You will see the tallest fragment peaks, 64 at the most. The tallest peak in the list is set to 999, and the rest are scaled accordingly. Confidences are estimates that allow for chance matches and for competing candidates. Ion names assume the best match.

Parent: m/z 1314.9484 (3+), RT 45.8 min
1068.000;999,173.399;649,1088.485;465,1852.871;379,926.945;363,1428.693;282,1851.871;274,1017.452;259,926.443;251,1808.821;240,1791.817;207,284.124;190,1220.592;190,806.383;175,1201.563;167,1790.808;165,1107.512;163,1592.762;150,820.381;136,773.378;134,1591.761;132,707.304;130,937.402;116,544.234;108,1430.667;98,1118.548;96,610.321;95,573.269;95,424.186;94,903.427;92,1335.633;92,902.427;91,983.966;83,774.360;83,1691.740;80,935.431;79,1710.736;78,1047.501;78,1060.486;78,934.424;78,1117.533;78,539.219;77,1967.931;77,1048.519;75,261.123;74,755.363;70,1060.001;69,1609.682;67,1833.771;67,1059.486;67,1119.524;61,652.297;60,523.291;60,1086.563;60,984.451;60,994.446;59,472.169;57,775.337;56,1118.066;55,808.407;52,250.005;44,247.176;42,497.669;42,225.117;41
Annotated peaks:
* 523.291 = y4
* 610.321 = y5 +S
* 773.378 = y6 +Y
* 902.427 = y7 +E
* 1017.452 = y8 +N(deam)
* 1088.485 = y9 +A
* 1201.563 = y10 +L
* 1428.693 = y12 +LN
* 1591.761 = y13 +Y
* 1851.871 = y15 +PY
* 926.443 = y15++
* 983.966 = y16++ +D
* 1068.000 = y18++ +PA
* 1117.533 = y19++ +V
* 573.269 = b6
* 774.360 = b9 +SGG
* 937.402 = b10 +Y
* 994.446 = b11 +G
* 1107.512 = b12 +L
* 1220.592 = b13 +I
* 1335.633 = b14 +D
* 1808.821 = b19
* 755.363 = y6-H2O
* 1059.486 = y18-NH3++
* 1691.740 = b18-H2O
* 1790.808 = b19-H2O
* 261.123 = internal-PY
* 284.124 = internal-PAD
* 424.186 = internal-PYY
* 707.304 = internal-PADPYY
* 903.427 = y7 isotope
* 926.945 = y15++ isotope
* 1592.762 = y13 isotope
* 1791.817 = b19-H2O isotope
* 1852.871 = y15 isotope
Putative peptide: AIMDAASGGYGLIDGTDTVPADPYYLNLAN(deam)EYSYNVK
Match confidence: secure, 99%
Runners-up: none close
Monoisotopic mass: 3941.8193 Da | Share of listed intensity explained: 70%

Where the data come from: The analysed material came from Ferrimicrobium acidiphilum DSM 19497. The peptides result from digestion with trypsin. Instrument and fragmentation method: Orbitrap Fusion, HCD.